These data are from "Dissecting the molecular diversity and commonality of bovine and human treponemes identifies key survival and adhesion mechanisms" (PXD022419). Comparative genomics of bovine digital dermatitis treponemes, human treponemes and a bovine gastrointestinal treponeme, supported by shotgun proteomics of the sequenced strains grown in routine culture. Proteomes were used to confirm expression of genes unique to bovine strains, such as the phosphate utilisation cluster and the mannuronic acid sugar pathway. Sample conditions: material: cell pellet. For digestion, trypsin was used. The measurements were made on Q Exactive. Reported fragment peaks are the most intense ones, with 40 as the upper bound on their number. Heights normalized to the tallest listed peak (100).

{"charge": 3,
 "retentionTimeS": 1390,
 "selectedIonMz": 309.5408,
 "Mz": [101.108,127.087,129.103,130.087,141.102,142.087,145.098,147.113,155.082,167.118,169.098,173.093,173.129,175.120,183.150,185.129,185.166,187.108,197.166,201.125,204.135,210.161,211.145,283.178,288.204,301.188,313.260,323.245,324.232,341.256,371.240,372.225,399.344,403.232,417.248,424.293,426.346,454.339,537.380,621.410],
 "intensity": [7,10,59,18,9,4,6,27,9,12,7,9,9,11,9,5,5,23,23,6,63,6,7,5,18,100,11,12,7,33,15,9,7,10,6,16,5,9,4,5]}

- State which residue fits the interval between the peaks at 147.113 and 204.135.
  They sit 57.022 apart, and that matches glycine (G) (residue mass 57.021).

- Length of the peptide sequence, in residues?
  Its length is 9 residues.

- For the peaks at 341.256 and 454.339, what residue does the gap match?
  Observed difference: 113.083. Matching residue: leucine or isoleucine (L/I). Residue mass: 113.084.

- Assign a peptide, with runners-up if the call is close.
  KVIITAPGK - 0.99

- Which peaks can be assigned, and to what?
  - 147.11: y1
- 204.14: y2
- 301.19: y3
- 372.23: y4
- 341.26: b3
- 454.34: b4
- 129.10: y1-H2O
- 130.09: y1-NH3
- 187.11: y2-NH3
- 283.18: y3-H2O
- 210.16: b2-H2O
- 211.15: b2-NH3
- 323.25: b3-H2O
- 324.23: b3-NH3
- 537.38: b5-H2O
- 101.11: a1
- 313.26: a3
- 426.35: a4
- 127.09: int. PG-CO
- 141.10: int. AP-CO
- 145.10: int. TA-CO
- 155.08: int. PG
- 169.10: int. AP
- 173.09: int. TA

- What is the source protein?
  Glyceraldehyde-3-phosphate dehydrogenase (gapA, A0A0B7GZA6, Treponema phagedenis), residues 122 to 130; it is shared, with other genes numbering 2.

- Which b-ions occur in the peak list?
  b3 and b4.

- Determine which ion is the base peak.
  mz=301.188; ion=y3; description=the last 3 residues (PGK), charge 1+

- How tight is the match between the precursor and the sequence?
  +4.9 ppm, based on a calculated m/z of 309.5393.